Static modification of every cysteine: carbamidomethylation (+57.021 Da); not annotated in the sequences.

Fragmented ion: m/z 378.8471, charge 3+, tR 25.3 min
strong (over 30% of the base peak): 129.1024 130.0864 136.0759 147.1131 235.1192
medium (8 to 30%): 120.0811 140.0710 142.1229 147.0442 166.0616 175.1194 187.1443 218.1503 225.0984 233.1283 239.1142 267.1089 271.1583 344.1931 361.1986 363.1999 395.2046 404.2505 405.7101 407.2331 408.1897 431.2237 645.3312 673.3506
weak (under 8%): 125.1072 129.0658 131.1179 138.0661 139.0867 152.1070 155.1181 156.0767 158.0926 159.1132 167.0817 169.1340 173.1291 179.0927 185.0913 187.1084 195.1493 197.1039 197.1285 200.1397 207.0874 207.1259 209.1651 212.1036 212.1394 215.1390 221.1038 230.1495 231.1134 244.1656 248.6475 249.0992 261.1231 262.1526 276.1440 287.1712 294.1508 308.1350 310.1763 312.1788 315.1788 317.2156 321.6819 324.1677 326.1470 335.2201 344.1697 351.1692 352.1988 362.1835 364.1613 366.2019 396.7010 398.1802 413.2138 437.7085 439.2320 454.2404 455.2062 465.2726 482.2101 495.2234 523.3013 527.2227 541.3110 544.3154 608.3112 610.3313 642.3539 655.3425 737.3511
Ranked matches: {"YPHELSGGM(ox)K": "99%"}
PTMs: oxidation on M9 | Molecular formula: C49H75N13O16S | Calculated monoisotopic mass: 1133.5175 Da | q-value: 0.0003 | Protein: Oligopeptide/dipeptide ABC transporter, ATP-binding protein (TDE_1075, Q73NS7) | Neutral mass: 1133.519 Da | Order not fixed by the main ion series: Y1-P2
Fragment annotation: immonium Y (136.0759), y1-H2O (129.1024), y1 (147.1131), y1-NH3 (130.0864), y5-CH4SO (431.2237), y5-H2O²⁺ (239.1142), a2 (233.1283), y4-CH4SO (344.1931), y8-CH4SO²⁺ (405.7101), y7-CH4SO (673.3506), y4 (408.1897), internal-PHE (364.1613), y8²⁺ (437.7085), y2-CH4SO (230.1495), b3 (398.1802), b2 (261.1231), b4 (527.2227), y5 (495.2234), y3-CH4SO (287.1712), y3 (351.1692), y6 (608.3112), y7 (737.3511), y2 (294.1508)

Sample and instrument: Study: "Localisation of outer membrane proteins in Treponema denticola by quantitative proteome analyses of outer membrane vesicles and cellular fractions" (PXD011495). The biological source of the sample is Treponema denticola ATCC 35405. The sample: strain: ATCC 35405. Protease used: trypsin. Data were collected with HCD fragmentation on Q Exactive.